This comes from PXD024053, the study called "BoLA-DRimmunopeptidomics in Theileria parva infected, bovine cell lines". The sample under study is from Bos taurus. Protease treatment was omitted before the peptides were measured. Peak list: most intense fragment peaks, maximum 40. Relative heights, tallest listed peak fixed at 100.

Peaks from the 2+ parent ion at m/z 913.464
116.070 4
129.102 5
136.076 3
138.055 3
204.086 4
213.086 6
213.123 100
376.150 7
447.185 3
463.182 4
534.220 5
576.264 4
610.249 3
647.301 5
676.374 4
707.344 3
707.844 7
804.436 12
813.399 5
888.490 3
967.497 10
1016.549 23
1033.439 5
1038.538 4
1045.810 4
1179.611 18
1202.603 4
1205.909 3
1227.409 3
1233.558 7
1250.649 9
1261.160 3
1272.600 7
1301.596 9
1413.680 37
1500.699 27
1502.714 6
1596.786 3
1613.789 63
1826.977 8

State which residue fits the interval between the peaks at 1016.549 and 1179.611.
The residue mass of tyrosine (Y) is 163.063, which matches the gap of 163.062.

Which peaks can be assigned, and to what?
{"116.070": "y1", "136.076": "immonium Y", "213.086": "internal PD", "213.123": "y2", "376.150": "internal PDY", "447.185": "internal PDYA", "463.182": "internal SPDY", "576.264": "b5", "610.249": "internal PDYAY", "647.301": "b6", "813.399": "y16(2+)", "888.490": "y9", "1016.549": "y11", "1179.611": "y12", "1233.558": "b12", "1250.649": "y13", "1500.699": "b15", "1613.789": "b16"}

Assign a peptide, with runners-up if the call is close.
ISPDYAYGATGHPGIIPP
Posterior probability: 99%

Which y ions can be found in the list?
y1, y2, y9, y11, y12, y13 and y16.

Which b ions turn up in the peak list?
b5, b6, b12, b15 and b16.

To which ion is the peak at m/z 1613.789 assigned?
Ion: b16. m/z: 1613.789. Corresponds to the first 16 residues (ISPDYAYGATGHPGII), charge 1+.